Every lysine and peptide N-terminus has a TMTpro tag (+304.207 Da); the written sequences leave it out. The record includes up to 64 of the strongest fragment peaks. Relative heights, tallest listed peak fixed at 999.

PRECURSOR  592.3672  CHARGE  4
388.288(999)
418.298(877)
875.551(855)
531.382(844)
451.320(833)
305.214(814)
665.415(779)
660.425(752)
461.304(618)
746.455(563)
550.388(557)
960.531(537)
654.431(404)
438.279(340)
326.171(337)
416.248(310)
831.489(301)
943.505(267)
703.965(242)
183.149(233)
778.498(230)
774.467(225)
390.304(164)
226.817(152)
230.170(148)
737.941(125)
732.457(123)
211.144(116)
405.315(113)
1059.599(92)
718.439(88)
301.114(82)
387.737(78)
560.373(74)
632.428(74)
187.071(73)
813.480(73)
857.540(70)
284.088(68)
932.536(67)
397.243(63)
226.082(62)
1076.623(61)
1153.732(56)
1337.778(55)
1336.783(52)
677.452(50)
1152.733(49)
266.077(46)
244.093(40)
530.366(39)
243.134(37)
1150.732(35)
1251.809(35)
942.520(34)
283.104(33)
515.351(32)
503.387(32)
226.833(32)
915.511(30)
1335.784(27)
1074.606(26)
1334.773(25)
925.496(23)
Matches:
- ILENGEVKPLDVK, confident
Modified residues: only the fixed ones
Chemical formula: C89[13C]21H187N19[15N]6O30
Monoisotopic mass: 2365.4402 Da
Precursor error: -0.2 ppm
Matched intensity: 77%
Bond coverage: 12 of 12
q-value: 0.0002
Measured neutral mass: 2365.440 Da
Peaks accounted for: int(PL-CO) = 183.149, int(GE) = 187.071, int(PL) = 211.144, int(EN-H2O) = 226.082, int(LE) = 243.134, int(EN) = 244.093, int(ENG-H2O) = 283.104, int(ENG) = 301.114, whole tag = 305.214, int(PLD) = 326.171, a1 = 390.304, b1 = 418.298, y5^2 = 438.279, y1 = 451.320, a2 = 503.387, b2 = 531.382, y2 = 550.388, a3 = 632.428, y6^2 = 654.431, b3 = 660.425, y3 = 665.415, y7^2 = 703.965, int(GEVK) = 718.439, b8-NH3^2 = 737.941, b8^2 = 746.455, b4 = 774.467, y4 = 778.498, b5-H2O = 813.480, b5 = 831.489, y5-H2O = 857.540, y5 = 875.551, a6 = 932.536, b6-H2O = 942.520, b6-NH3 = 943.505, b6 = 960.531, b7 = 1059.599

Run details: The protease used was trypsin. Instrument | Orbitrap Fusion Lumos.